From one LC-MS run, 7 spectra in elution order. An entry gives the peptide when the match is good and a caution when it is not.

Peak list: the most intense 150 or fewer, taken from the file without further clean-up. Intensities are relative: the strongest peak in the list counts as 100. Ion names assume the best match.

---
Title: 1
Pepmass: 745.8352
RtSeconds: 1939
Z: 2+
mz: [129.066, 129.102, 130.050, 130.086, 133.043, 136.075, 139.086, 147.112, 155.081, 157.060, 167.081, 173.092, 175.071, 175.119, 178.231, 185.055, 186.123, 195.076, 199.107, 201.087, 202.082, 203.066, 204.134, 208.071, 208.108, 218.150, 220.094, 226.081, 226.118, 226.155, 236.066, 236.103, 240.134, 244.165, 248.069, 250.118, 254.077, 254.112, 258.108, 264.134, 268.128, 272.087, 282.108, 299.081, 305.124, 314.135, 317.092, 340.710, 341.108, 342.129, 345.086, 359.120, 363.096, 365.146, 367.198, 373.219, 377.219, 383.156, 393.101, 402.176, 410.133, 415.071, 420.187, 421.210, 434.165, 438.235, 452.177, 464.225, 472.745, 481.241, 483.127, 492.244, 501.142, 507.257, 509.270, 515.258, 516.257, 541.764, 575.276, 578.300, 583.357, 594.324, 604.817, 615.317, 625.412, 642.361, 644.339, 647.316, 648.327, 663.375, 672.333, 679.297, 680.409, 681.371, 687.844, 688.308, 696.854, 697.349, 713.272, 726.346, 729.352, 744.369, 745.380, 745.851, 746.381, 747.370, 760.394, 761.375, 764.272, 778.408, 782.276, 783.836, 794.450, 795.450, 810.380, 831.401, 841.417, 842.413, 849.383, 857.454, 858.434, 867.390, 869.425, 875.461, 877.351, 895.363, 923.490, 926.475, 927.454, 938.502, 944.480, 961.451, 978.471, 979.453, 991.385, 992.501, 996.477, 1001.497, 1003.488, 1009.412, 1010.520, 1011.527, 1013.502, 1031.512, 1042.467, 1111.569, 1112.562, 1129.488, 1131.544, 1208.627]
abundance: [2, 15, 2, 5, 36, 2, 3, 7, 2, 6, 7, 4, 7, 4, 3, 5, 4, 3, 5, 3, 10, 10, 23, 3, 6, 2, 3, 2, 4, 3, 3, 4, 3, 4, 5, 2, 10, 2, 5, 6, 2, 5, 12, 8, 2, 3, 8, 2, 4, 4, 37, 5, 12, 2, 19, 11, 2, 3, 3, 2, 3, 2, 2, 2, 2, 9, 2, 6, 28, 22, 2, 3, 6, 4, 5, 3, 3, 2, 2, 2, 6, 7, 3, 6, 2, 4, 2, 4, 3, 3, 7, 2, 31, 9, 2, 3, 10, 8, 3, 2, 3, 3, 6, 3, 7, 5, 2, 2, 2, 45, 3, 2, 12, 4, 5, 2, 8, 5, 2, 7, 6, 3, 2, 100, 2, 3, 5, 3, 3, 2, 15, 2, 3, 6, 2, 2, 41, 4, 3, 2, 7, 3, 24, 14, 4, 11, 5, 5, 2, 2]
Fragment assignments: 175.119 [y1 +R]; 373.219 [y3 +PT]; 583.357 [y5 +PL]; 680.409 [y6 +P]; 340.710 [y6^2+]; 794.450 [y7 +N]; 923.490 [y8 +E]; 1010.520 [y9 +S]; 1111.569 [y10 +T]; 1208.627 [y11 +P]; 604.817 [y11^2+]; 663.375 [y6-NH3]; 992.501 [y9-H2O]; 185.055 [b2-H3PO4]; 282.108 [b3-H3PO4]; 383.156 [b4-H3PO4]; 713.272 [b7-H3PO4]; 795.450 [y7 isotope]; 1011.527 [y9 isotope]
Possible sequences:
1. S(ph)DPTSENPPLPTR (prob. 0.90)
Modified residues: phosphorylation on S1
Share of listed intensity explained: 13%

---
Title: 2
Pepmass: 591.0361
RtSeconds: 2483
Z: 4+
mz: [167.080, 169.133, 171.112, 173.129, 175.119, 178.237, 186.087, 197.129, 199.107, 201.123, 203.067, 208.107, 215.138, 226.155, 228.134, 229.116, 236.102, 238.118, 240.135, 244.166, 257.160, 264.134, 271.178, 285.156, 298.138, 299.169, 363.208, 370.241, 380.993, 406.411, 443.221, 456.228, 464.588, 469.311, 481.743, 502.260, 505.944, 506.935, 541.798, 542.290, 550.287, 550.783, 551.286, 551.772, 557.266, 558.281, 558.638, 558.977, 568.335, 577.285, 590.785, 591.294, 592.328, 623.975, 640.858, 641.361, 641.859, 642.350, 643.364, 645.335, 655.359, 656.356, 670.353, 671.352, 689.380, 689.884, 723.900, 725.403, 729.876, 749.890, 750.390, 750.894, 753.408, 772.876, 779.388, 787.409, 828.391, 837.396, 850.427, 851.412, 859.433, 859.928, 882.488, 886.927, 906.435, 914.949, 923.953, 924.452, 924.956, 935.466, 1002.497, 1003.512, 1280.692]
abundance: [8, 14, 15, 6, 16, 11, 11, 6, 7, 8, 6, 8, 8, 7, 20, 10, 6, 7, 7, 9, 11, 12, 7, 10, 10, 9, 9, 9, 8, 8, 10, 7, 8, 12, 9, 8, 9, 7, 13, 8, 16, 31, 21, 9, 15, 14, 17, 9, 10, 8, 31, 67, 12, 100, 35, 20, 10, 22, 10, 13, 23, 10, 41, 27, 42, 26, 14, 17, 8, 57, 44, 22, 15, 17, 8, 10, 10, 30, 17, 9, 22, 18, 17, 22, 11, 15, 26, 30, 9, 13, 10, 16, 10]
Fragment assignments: 568.335 [y5]; 655.359 [y6 +S]; 882.488 [y8 +NL]; 1280.692 [y12]; 640.858 [y12^2+]; 689.380 [y13^2+ +P]; 772.876 [y14^2+ +S(ph)]; 171.112 [b2 +LG]; 228.134 [b3 +G]; 299.169 [b4 +A]; 723.900 [y14-H3PO4^2+]; 851.412 [y16-NH3^2+]; 271.178 [a4]; 590.785 [precursor^4+]; 641.361 [y12^2+ isotope]; 641.859 [y12^2+ 2nd isotope]; 656.356 [y6 isotope]; 689.884 [y13^2+ isotope]
Possible sequences:
1. LGGAVEDSSS(ph)PPSTLNLSGAHRK via the M+1 peak (prob. 0.85)
Modified residues: phosphorylation on S10
Share of listed intensity explained: 21%

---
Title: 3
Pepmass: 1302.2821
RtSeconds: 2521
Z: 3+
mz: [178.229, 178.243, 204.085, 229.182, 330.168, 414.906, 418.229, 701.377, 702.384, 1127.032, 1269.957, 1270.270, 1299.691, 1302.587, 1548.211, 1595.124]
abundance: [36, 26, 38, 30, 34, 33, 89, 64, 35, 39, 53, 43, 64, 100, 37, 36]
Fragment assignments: 418.229 [y4]; 701.377 [y7 +PSV]; 1299.691 [y13]; 330.168 [b3 +TID]; 702.384 [y7 isotope]
Possible sequences:
1. TIDLGAAAHYTGDKAS(ph)PDQNASTHTPQSSAKPSVPSSK via the M+2 peak (prob. 0.25)
2. TIDLGAAAHYTGDKASPDQNASTHT(ph)PQSSAKPSVPSSK via the M+2 peak (prob. 0.10)
3. TIDLGAAAHYTGDKASPDQNAS(ph)THTPQSSAKPSVPSSK via the M+2 peak (prob. 0.05)

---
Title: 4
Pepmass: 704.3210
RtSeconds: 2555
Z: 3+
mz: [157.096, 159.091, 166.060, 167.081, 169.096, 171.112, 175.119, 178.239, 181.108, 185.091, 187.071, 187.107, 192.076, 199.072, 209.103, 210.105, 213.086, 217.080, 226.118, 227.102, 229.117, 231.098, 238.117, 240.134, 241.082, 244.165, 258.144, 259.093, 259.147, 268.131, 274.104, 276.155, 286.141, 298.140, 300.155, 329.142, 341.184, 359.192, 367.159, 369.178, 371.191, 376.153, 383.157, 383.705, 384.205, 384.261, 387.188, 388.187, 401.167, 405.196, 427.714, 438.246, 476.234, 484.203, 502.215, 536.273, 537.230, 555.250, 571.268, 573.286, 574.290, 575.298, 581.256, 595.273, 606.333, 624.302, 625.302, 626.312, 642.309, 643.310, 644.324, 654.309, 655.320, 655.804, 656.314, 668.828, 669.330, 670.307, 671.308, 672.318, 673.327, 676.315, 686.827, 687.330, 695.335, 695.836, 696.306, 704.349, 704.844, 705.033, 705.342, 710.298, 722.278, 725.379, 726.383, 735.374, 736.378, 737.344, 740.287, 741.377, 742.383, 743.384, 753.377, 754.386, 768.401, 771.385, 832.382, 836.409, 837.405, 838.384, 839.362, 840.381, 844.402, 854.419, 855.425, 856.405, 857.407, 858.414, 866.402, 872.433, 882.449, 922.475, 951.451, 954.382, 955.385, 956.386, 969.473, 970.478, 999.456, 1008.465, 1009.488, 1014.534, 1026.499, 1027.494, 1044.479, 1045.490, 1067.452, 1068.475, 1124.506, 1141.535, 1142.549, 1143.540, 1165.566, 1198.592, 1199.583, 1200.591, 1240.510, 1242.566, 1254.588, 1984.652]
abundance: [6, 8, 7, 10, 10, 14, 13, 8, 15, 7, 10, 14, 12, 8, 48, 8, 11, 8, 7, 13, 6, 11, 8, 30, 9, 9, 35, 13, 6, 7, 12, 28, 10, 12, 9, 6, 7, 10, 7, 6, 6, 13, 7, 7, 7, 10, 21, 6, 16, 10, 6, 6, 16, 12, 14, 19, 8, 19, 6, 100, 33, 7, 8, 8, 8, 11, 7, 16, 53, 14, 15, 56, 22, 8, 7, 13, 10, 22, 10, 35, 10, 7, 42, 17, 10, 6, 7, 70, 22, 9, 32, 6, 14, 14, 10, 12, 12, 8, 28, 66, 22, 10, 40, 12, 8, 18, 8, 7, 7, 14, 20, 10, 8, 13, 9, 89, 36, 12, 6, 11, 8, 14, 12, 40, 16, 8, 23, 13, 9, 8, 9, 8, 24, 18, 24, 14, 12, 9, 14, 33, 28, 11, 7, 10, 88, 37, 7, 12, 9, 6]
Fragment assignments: 276.155 [y2 +EK]; 405.196 [y3 +E]; 476.234 [y4 +A]; 573.286 [y5 +P]; 740.287 [y6 +S(ph)]; 839.362 [y7 +V]; 954.382 [y8 +D]; 1067.452 [y9 +L]; 259.093 [b2 +EE]; 672.318 [b6]; 771.385 [b7 +V]; 872.433 [b8 +T]; 1044.479 [b10 +N(deam)G]; 258.144 [y2-H2O]; 387.188 [y3-H2O]; 642.309 [y6-H3PO4]; 722.278 [y6-H2O]; 741.377 [y7-H3PO4]; 371.191 [y7-H3PO4^2+]; 856.405 [y8-H3PO4]; 969.473 [y9-H3PO4]; 1026.499 [y10-H3PO4]; 1141.535 [y11-H3PO4]; 571.268 [y11-H3PO4^2+]; 1242.566 [y12-H3PO4]; 241.082 [b2-H2O]; 654.309 [b6-H2O]; 753.377 [b7-H2O]; 854.419 [b8-H2O]; 427.714 [b8-H2O^2+]; 1254.588 [b12-H2O]; 231.098 [a2]; 644.324 [a6]; 157.096 [internal GV]; 169.096 [internal PA]; 171.112 [internal GL]; 199.072 [internal TN(deam)-H2O]; 217.080 [internal TN(deam)]; 229.117 [internal LD]; 274.104 [internal TN(deam)G]; 286.141 [internal N(deam)GL]; 298.140 [internal PAE]; 384.261 [internal KGVV]; 401.167 [internal N(deam)GLD]; 259.147 [y2-H2O isotope]; 388.187 [y3-H2O isotope]; 574.290 [y5 isotope]; 575.298 [y5 2nd isotope]; 643.310 [y6-H3PO4 isotope]; 673.327 [b6 isotope]; 742.383 [y7-H3PO4 isotope]; 743.384 [y7-H3PO4 2nd isotope]; 754.386 [b7-H2O isotope]; 855.425 [b8-H2O isotope]; 857.407 [y8-H3PO4 isotope]; 858.414 [y8-H3PO4 2nd isotope]; 955.385 [y8 isotope]; 956.386 [y8 2nd isotope]; 970.478 [y9-H3PO4 isotope]; 1027.494 [y10-H3PO4 isotope]; 1045.490 [b10 isotope]
Possible sequences:
1. EEEKGVVTN(deam)GLDVS(ph)PAEEK (prob. 0.90)
Modified residues: deamidation on N9 and phosphorylation on S14
Share of listed intensity explained: 51%

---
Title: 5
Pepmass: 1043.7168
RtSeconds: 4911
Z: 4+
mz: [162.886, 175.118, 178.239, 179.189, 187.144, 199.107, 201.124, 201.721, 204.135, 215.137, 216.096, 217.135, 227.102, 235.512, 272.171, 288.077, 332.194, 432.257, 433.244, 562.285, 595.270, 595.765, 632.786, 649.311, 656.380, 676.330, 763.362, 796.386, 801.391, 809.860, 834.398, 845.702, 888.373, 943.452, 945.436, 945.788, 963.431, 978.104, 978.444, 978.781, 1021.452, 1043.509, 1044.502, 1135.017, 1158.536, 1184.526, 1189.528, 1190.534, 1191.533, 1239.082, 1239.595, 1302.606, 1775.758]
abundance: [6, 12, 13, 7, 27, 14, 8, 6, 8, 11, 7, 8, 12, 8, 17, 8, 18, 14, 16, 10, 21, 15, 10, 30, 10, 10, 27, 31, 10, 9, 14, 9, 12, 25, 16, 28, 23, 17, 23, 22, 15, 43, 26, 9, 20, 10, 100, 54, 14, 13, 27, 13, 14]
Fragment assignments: none made
Possible sequences: none found

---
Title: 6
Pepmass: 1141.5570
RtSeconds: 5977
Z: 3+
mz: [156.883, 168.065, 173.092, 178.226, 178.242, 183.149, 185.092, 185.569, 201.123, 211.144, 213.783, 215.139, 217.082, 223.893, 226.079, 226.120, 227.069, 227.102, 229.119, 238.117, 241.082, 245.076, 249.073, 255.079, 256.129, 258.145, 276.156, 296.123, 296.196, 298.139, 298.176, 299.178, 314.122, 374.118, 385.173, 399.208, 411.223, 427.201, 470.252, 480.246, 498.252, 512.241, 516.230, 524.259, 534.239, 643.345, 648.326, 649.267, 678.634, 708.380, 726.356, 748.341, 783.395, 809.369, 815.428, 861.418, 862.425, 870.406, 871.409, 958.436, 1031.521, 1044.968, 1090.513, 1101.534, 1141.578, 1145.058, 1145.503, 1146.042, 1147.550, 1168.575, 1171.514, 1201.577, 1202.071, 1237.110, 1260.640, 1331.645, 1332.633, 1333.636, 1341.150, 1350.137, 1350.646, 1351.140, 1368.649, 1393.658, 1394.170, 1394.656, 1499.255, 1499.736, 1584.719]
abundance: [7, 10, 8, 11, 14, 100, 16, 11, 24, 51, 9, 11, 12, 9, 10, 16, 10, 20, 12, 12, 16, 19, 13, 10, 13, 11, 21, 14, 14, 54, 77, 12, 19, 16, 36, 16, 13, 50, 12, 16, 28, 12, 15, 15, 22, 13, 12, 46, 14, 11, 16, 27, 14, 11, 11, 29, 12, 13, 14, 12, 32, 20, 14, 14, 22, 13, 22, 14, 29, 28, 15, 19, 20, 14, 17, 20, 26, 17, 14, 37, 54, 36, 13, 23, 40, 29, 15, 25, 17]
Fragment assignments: 276.156 [y2 +EK]; 534.239 [y4 +EE]; 649.267 [y5 +D]; 748.341 [y6 +V]; 861.418 [y7 +L]; 1031.521 [y9 +GI]; 1168.575 [y10 +H]; 1331.645 [y11 +Y]; 1044.968 [y18^2+]; 1101.534 [y19^2+ +L]; 1145.058 [y20^2+ +S]; 1201.577 [y21^2+ +L]; 1237.110 [y22^2+ +A]; 1350.137 [y24^2+ +PE]; 1393.658 [y25^2+ +S]; 314.122 [b3 +C(pyrocam)GL]; 427.201 [b4 +L]; 524.259 [b5 +P]; 258.145 [y2-H2O]; 516.230 [y4-H2O]; 1341.150 [y24-H2O^2+]; 399.208 [a4]; 298.139 [internal PEA]; 298.176 [internal PIS]; 374.118 [internal DEE]; 385.173 [internal SPEA]; 411.223 [internal PEAL]; 498.252 [internal PEALS]; 299.178 [internal PIS isotope]; 862.425 [y7 isotope]; 1202.071 [y21^2+ isotope]; 1350.646 [y24^2+ isotope]; 1351.140 [y24^2+ 2nd isotope]; 1394.170 [y25^2+ isotope]
Possible sequences:
1. C(pyrocam)GLLPISPEALSLGDVAYHDYHGILVDEEEK (prob. 0.70)

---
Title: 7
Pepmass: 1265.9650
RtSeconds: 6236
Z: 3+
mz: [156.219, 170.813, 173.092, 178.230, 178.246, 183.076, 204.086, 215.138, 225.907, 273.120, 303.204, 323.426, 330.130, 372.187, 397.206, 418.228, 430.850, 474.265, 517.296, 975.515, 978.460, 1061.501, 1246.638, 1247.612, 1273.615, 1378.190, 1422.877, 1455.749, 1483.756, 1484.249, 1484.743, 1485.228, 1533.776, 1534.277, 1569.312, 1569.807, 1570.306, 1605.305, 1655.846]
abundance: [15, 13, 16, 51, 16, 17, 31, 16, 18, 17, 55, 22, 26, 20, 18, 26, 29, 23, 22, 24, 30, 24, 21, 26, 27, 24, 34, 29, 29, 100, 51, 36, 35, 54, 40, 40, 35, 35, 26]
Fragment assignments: 303.204 [y3 +GVK]; 418.228 [y4 +D]; 517.296 [y5 +V]; 975.515 [y9]; 1246.638 [y23^2+]; 1455.749 [y27^2+]; 1484.249 [y28^2+ +G]; 1533.776 [y29^2+ +V]; 1569.312 [y30^2+ +A]; 273.120 [b4]; 372.187 [b5 +V]; 173.092 [internal TA]; 1484.743 [y28^2+ isotope]; 1534.277 [y29^2+ isotope]; 1569.807 [y30^2+ isotope]; 1570.306 [y30^2+ 2nd isotope]
Possible sequences:
1. GTGGVDTAAVGGVFDVSNADRLGFSEVELVQ(deam)MVVDGVK (prob. 0.75)
2. GTGGVDTAAVGGVFDVSN(deam)ADRLGFSEVELVQMVVDGVK (prob. 0.10)

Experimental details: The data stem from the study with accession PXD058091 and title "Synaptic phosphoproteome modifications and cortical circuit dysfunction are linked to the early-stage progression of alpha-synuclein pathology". Species: Mus musculus. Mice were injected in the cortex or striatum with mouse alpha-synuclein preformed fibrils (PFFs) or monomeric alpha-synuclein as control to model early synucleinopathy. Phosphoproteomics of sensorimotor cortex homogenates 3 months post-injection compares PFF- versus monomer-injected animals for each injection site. The sample: strain: C57; material: sensorimotor cortex homogenate; treatment: alpha-synuclein preformed fibrils; time: 3 months post-injection; extract: phosphopeptide enrichment (PolyMAC). The sample was digested using trypsin. The instrument was Orbitrap Fusion Lumos, and the fragmentation method was HCD.